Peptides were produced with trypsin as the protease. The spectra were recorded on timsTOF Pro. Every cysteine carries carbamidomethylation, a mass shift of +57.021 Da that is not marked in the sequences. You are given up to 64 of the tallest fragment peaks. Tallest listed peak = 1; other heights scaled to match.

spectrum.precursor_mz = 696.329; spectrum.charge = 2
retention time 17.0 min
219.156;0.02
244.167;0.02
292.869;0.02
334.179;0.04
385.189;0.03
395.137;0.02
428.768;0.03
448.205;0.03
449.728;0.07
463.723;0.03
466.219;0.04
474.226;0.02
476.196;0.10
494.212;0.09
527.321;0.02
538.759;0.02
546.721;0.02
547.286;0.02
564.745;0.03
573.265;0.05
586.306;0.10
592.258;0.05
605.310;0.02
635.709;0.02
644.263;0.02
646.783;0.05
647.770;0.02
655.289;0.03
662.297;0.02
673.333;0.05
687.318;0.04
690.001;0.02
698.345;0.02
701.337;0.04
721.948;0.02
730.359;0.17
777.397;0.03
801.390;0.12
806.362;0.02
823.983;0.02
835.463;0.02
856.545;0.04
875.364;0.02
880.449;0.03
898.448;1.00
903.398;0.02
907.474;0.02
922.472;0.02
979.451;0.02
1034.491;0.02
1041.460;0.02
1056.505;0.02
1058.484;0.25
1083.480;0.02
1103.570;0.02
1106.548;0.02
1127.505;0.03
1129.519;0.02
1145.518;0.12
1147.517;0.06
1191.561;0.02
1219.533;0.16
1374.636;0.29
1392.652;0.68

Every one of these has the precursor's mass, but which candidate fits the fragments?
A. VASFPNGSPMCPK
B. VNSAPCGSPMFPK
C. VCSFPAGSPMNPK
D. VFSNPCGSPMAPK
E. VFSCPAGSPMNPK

E = VFSCPAGSPMNPK.

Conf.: 99%
Interpreted peaks: 898.448 y9, 1058.484 y10, 730.359 y7, 1145.518 y11, 801.390 y8, 476.196 b4-H2O, 586.306 y5, 494.212 b4, 449.728 y9(2+), 573.265 y11(2+), 646.783 y12(2+), 673.333 y6, 687.318 prec-H2O(2+), 334.179 b3, 564.745 y11-NH3(2+), 1127.505 y11-H2O, 880.449 y9-H2O, 244.167 y2, 806.362 b8, 903.398 b9, 1041.460 y10-NH3, 662.297 b6